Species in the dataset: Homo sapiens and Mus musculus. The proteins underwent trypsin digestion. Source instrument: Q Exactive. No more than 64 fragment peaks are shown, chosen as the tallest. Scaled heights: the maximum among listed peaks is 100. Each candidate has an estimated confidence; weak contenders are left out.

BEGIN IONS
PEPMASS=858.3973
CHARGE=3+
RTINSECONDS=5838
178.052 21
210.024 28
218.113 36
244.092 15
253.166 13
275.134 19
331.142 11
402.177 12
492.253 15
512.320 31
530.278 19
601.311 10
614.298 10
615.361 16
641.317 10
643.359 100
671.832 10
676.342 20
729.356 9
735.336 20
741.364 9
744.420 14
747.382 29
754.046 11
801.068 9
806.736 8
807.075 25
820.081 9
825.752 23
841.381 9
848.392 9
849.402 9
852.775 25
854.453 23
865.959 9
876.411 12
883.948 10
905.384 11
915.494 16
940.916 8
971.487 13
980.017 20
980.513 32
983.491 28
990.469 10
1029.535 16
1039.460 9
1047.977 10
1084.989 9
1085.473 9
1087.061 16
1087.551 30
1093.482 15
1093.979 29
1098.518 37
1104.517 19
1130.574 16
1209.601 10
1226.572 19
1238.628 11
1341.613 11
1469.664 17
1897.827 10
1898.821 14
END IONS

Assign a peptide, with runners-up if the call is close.
LRLEMPNEDQNENNEAKC[+57.0215]LGAQ
Probability: 99%
Alternative assignments: n/a

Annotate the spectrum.
y(2) (218.113); NE internal (244.092); b(2)-NH3 (253.166); y(3) (275.134); C[+57.0215]LG internal (331.142); C[+57.0215]LGA internal (402.177); b(8)^2+ (492.253); b(4) (512.320); RLEM internal (530.278); a(5) (615.361); b(5) (643.359); y(6) (676.342); b(12)^2+ (735.336); y(7) (747.382); b(7) (854.453); y(8) (876.411); b(15)-NH3^2+ (905.384); b(16)-NH3^2+ (940.916); b(8) (983.491); y(9) (990.469); b(18)^2+ (1093.482); b(18)^2+ iso1 (1093.979); b(9) (1098.518); y(10) (1104.517); b(10) (1226.572); b(12) (1469.664); b(16) (1897.827); b(16) iso1 (1898.821)

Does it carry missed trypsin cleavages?
2, namely after R2 and K17.

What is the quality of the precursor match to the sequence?
That is an error of +2.1 ppm, since the calculated m/z is 858.3955.

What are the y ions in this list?
y2, y3, y6, y7, y8, y9 and y10.